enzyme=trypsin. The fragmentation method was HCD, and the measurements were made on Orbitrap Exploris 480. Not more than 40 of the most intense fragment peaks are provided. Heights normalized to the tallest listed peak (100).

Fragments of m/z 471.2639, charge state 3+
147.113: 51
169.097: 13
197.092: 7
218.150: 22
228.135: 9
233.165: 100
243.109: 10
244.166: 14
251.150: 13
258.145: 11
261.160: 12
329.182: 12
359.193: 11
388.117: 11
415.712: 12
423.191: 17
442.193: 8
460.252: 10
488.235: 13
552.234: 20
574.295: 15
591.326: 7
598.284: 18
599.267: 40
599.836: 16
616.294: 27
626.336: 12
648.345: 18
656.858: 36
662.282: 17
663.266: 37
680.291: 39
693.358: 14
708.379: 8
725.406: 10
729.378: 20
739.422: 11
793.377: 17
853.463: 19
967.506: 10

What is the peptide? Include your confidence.
VNQRLNLNNQAK
Match confidence: very strong
Other possibilities: none close

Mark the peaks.
147.113,y1+
656.858,y11++
218.150,y2+
648.345,y11-NH3++
599.836,y10++
574.295,y5+
329.182,y3-NH3+
460.252,y4+
725.406,b6+
708.379,b6-NH3+
591.326,y10-NH3++
197.092,b2-NH3+

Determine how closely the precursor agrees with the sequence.
The theoretical m/z is 471.2637, which gives an error of +0.5 ppm.

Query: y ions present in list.
y1, y2, y4, y5, y10 and y11.

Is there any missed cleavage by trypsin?
1, after R4.